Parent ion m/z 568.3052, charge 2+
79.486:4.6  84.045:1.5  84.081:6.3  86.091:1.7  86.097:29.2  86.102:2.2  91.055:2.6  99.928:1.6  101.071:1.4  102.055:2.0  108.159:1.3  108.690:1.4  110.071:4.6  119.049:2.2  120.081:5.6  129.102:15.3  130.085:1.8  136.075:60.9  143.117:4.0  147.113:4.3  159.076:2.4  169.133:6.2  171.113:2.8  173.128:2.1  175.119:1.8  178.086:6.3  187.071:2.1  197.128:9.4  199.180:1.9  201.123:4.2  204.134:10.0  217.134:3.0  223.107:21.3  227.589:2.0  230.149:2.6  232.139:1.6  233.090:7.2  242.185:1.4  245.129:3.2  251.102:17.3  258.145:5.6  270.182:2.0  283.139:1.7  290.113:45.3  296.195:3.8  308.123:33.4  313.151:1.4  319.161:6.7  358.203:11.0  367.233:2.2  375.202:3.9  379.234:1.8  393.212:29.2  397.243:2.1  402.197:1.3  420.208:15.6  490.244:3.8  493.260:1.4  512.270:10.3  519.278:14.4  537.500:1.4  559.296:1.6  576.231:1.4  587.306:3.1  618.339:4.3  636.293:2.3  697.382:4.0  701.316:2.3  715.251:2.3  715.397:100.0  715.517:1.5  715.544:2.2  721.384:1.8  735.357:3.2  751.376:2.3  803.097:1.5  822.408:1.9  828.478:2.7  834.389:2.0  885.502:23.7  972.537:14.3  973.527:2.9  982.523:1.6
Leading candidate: YSGLPVVTDGK
Chance of being right: 99%
Alternatives: none in contention
Mods: none
Theoretical neutral mass: 1134.5921 Da
Explained intensity: 78%
Cleavages seen: 10 of 10
Protein match: CBS domain-containing protein (JAZ07_20615, A0A9E4T5A2)
Protein positions: 26-36
Observed mass: 1134.596 Da
Order not shown by the fragments: none
Peak labels: 84.081 -> immonium K-NH3, 86.097 -> immonium L/I, 129.102 -> y1-H2O, 130.085 -> y1-NH3, 136.075 -> immonium Y, 143.117 -> internal GL-CO, 147.113 -> y1, 169.133 -> internal PV-CO, 171.113 -> internal GL, 173.128 -> internal VT-CO, 197.128 -> internal PV, 201.123 -> internal VT, 204.134 -> y2, 223.107 -> a2, 233.090 -> b2-H2O, 251.102 -> b2, 258.145 -> internal SGL, 290.113 -> b3-H2O, 296.195 -> internal PVV, 308.123 -> b3, 319.161 -> y3, 358.203 -> y7²⁺, 367.233 -> internal GLPV, 397.243 -> internal PVVT, 402.197 -> y4-H2O, 420.208 -> y4, 512.270 -> internal PVVTD, 519.278 -> y5, 559.296 -> precursor-H2O²⁺, 618.339 -> y6, 697.382 -> y7-H2O, 715.397 -> y7, 828.478 -> y8, 885.502 -> y9, 972.537 -> y10

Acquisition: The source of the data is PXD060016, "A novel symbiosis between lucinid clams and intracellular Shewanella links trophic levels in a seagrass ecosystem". Protein cleavage by trypsin. Acquired on Q Exactive HF with HCD.